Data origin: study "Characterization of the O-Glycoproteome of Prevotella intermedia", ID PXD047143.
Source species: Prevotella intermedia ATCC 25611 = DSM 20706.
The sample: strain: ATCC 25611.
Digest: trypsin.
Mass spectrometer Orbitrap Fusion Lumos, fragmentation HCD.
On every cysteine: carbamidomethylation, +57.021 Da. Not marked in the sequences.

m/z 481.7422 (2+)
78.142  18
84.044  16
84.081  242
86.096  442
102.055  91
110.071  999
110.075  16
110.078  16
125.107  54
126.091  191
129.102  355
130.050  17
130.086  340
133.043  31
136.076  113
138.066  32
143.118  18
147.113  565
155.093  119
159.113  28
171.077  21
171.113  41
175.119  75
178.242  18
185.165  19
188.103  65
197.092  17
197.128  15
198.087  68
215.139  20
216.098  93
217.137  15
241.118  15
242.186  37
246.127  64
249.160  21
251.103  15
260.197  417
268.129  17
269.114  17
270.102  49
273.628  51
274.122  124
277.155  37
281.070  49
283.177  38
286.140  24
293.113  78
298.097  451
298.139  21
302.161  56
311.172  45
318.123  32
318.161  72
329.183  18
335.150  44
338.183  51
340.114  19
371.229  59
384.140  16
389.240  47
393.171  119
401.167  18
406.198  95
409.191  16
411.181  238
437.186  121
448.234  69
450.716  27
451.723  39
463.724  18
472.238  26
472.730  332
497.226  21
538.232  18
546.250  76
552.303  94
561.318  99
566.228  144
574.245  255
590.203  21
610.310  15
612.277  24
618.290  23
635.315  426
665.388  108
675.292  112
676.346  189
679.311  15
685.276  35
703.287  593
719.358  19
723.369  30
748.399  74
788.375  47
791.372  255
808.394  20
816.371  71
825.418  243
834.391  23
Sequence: HCLYEIK (confident)
Modifications: only the fixed ones
Elemental formula: C43H67N11O12S
Observed mass: 961.470 Da
Stretches of unproven order: none
Annotated peaks: 84.04 Imm-E-H2O | 84.08 Imm-K-NH3 | 86.10 Imm-L/I | 102.06 Imm-E | 110.07 Imm-H | 129.10 y1-H2O | 130.09 y1-NH3 | 133.04 Imm-C(cam) | 136.08 Imm-Y | 147.11 y1 | 242.19 y2-H2O | 246.13 CL-CO internal | 249.16 LY-CO internal | 260.20 y2 | 270.10 a2 | 274.12 CL internal | 277.16 LY internal | 293.11 YE internal | 298.10 b2 | 371.23 y3-H2O | 389.24 y3 | 393.17 b3-H2O | 406.20 LYE internal | 411.18 b3 | 437.19 CLY internal | 546.25 a4 | 552.30 y4 | 566.23 CLYE internal | 574.25 b4 | 665.39 y5 | 675.29 a5 | 685.28 b5-H2O | 703.29 b5 | 788.38 a6 | 808.39 y6-NH3 | 816.37 b6 | 825.42 y6